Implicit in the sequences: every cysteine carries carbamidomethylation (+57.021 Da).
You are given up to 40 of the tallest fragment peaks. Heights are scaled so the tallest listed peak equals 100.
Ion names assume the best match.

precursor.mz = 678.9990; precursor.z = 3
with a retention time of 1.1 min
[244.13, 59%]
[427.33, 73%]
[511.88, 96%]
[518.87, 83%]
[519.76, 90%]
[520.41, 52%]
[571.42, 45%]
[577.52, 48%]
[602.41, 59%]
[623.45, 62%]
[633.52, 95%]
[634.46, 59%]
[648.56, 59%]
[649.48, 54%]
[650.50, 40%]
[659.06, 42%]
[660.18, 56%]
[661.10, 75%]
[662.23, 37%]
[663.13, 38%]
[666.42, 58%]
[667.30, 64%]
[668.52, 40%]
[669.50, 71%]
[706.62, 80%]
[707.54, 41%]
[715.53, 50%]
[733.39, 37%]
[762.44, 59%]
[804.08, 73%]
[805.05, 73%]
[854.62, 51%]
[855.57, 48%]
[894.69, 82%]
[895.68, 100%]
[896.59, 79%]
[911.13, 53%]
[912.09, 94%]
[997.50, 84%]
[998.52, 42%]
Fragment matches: 244.13 is y2, 427.33 is b4, 577.52 is y9(2+), 623.45 is b6, 762.44 is y6, 805.05 is y14(2+), 912.09 is y16(2+), 997.50 is b10, 998.52 is b10+i
Matches:
- LVITPVDGSDP[Oxidation]YEEM[Oxidation]IPK (more likely than not)
Measured neutral mass: 2033.975 Da

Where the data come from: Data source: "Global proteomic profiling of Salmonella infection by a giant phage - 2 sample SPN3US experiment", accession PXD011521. The peptides come from proteins digested with trypsin. The mass spectrometer used for acquisition was LTQ Orbitrap Velos. Fragments were measured at unit resolution, so match them within 0.5 m/z.